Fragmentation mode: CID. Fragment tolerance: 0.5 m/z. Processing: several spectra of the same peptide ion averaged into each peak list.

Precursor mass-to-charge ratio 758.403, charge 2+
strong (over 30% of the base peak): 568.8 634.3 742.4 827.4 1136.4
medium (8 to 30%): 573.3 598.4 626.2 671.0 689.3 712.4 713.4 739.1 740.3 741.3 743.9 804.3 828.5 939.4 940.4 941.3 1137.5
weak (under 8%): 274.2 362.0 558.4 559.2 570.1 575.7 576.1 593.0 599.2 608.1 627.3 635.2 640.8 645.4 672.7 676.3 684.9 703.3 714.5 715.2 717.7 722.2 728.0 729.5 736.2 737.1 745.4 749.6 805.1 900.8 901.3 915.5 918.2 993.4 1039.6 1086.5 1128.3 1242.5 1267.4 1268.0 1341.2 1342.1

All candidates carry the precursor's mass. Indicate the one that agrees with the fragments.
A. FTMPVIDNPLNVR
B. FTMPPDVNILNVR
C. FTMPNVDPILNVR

FTMPVIDNPLNVR, listed as A.

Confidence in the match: high
Matched peaks:
274.2 y2
598.4 y5
712.4 y6
827.4 y7
940.4 y8
1039.6 y9
1136.4 y10
568.8 y10^2
634.3 y11^2
684.9 y12^2
576.1 b5
689.3 b6
804.3 b7
918.2 b8
1242.5 b11
362.0 b3-18
558.4 b5-18
901.3 b8-17
713.4 y6 isotope
828.5 y7 isotope
941.3 y8 isotope
1137.5 y10 isotope